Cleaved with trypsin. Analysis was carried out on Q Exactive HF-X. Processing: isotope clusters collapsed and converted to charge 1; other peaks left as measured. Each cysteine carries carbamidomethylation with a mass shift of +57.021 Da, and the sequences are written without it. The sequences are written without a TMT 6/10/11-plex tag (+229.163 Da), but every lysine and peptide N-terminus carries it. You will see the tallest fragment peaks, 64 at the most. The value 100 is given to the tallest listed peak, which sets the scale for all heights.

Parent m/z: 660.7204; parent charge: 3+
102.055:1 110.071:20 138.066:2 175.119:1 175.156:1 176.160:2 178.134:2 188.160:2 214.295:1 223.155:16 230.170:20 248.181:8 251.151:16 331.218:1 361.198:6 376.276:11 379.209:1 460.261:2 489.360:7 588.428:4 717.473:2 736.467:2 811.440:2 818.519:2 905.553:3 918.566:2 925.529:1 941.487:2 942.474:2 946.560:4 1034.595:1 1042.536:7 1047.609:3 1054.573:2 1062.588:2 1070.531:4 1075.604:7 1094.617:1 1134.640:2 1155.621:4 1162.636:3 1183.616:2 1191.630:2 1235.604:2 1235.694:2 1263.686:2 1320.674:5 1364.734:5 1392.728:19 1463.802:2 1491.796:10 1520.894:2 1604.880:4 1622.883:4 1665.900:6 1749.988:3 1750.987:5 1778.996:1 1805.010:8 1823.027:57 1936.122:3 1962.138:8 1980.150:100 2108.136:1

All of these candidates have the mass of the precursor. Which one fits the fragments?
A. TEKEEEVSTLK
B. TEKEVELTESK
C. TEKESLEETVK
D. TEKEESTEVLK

The answer is TEKEESTEVLK, option D. In terms of matched b and y ions, the counts are 11 for A, 7 for B, 7 for C and 17 for D.

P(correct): 99%
Fragment ions:
| m/z | ion |
|---|---|
| 1980.150 | prec |
| 230.170 | whole tag |
| 1392.728 | b8 |
| 376.276 | y1 |
| 1491.796 | b9 |
| 1075.604 | b5 |
| 489.360 | y2 |
| 1364.734 | a8 |
| 588.428 | y3 |
| 1604.880 | b10 |
| 946.560 | b4 |
| 1162.636 | b6 |
| 905.553 | y6 |
| 1047.609 | a5 |
| 717.473 | y4 |
| 460.261 | b2 |
| 1263.686 | b7 |
| 1520.894 | y9 |
| 1235.694 | a7 |
| 918.566 | a4 |
| 1463.802 | a9 |
| 818.519 | y5 |
| 1134.640 | a6 |
| 331.218 | b1 |
| 102.055 | E immonium |
| 1034.595 | y7 |